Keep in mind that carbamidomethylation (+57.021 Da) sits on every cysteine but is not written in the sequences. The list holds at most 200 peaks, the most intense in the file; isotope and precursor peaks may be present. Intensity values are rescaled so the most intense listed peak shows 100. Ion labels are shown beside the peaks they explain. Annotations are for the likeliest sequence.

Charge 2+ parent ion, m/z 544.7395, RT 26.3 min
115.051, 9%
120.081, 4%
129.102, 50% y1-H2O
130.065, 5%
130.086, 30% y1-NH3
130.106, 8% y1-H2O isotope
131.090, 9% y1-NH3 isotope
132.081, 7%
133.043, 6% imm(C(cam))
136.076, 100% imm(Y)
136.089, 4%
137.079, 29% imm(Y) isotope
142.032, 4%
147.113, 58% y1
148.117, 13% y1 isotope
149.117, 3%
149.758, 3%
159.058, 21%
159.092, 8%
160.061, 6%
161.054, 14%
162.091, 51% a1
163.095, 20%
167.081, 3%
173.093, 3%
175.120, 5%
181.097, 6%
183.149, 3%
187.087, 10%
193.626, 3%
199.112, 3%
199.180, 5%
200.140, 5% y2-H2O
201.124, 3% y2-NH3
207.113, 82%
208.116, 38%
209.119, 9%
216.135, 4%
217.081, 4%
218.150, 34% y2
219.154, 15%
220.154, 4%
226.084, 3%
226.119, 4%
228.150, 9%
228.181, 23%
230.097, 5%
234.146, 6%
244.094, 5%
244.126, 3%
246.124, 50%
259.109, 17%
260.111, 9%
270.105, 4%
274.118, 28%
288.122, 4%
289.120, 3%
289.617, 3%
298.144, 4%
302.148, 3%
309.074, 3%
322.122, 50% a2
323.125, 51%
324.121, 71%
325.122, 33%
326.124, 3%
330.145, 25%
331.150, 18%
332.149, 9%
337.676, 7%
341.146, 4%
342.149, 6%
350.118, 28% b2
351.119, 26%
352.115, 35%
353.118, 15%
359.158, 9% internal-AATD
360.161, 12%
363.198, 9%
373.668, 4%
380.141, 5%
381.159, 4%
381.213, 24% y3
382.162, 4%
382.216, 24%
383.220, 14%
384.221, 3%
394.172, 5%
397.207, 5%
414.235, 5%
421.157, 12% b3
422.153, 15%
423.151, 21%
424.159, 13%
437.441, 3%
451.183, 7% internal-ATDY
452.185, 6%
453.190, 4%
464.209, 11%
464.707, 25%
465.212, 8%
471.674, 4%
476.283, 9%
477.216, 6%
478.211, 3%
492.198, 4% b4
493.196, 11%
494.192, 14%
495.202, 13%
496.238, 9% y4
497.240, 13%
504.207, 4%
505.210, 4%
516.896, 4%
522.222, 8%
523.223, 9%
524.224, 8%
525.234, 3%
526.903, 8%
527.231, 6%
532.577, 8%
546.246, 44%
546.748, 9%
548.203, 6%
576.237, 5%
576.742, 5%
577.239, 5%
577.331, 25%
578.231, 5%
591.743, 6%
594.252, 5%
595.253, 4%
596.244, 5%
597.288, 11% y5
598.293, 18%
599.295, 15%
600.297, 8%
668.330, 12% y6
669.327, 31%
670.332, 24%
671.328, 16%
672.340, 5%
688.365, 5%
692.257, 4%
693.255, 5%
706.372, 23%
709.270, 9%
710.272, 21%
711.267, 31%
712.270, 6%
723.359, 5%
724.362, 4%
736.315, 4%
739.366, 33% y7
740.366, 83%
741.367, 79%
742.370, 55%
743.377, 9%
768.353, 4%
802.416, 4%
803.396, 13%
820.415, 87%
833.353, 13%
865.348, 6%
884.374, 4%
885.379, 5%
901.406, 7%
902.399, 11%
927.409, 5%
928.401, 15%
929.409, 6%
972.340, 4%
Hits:
1) [Delta:H(2)C(2)]-YCAATDYAK	90%
Matched intensity: 24%
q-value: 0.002
Order taken from the database: Y1-C2

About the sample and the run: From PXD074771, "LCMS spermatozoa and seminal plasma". Sample source (organism): Equus caballus. Paired proteomic comparison of seminal plasma and spermatozoa fractions obtained from the same ejaculates of adult stallions. The aim is to compare abundance-based functional specialization between the two semen compartments. The sample: material: spermatozoa (semen pellet). Peptides were generated by digestion with trypsin. MS instrument: Q Exactive HF | fragmentation: HCD.